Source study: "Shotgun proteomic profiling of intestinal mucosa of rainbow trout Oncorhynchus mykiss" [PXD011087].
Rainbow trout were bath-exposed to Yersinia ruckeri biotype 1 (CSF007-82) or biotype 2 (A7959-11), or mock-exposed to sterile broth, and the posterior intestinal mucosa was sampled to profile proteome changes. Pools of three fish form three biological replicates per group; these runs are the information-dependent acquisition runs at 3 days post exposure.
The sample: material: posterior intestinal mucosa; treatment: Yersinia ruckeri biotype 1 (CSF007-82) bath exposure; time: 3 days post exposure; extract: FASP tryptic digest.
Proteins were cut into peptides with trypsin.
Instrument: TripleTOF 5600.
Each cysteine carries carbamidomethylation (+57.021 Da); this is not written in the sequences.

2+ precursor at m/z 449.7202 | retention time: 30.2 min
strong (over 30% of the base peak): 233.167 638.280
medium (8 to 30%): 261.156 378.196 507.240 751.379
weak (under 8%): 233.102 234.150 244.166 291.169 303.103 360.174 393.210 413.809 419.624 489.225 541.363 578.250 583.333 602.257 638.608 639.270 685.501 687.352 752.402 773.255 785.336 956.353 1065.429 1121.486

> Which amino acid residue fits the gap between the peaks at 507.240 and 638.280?
The two peaks differ by 131.040; this matches methionine (M), residue mass 131.040.

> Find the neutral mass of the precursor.
The neutral mass is 897.426 Da, from (m/z − 1.00728) × 2.

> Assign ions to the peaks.
291.169 (y3+ +GSK); 378.196 (y4+ +S); 507.240 (y5+ +E); 638.280 (y6+ +M); 751.379 (y7+ +I); 261.156 (b2+ +FI); 489.225 (y5-H2O+); 233.167 (a2+)

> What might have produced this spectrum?
FIMESGSK
Match confidence: 0.99

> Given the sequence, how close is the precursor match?
The calculated m/z equals 449.7206; accordingly, the error equals -0.8 ppm.